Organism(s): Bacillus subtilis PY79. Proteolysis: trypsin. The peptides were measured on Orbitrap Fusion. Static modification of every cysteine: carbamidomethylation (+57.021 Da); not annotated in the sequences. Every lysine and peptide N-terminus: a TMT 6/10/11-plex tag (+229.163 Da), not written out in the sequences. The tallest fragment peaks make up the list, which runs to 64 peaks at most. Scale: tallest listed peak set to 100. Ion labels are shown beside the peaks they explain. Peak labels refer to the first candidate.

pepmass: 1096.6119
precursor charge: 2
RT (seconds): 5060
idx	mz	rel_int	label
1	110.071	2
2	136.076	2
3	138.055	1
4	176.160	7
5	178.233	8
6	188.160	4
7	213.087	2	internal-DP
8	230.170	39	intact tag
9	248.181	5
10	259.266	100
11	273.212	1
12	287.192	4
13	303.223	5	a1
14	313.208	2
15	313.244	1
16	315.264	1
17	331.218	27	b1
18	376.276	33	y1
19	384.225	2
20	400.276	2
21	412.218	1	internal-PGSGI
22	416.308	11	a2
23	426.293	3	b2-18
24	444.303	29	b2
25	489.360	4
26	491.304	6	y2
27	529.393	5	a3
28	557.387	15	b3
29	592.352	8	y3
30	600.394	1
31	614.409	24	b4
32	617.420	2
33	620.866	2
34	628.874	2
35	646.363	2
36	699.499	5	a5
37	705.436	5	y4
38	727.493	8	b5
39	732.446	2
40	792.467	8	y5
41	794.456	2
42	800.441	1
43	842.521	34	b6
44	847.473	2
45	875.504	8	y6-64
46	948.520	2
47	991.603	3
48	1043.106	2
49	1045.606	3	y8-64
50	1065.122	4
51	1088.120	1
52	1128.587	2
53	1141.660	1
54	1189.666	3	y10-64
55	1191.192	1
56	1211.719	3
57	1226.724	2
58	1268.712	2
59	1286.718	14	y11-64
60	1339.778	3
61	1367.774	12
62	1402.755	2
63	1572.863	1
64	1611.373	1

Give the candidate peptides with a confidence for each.
  TIIGIDPGSGIM(ox)SLTDK, 0.99

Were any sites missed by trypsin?
It has none.

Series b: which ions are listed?
b1, b2, b3, b4, b5 and b6.

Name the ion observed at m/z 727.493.
At m/z 727.493 the ion is b5, which denotes the first 5 residues (TIIGI), charge 1+.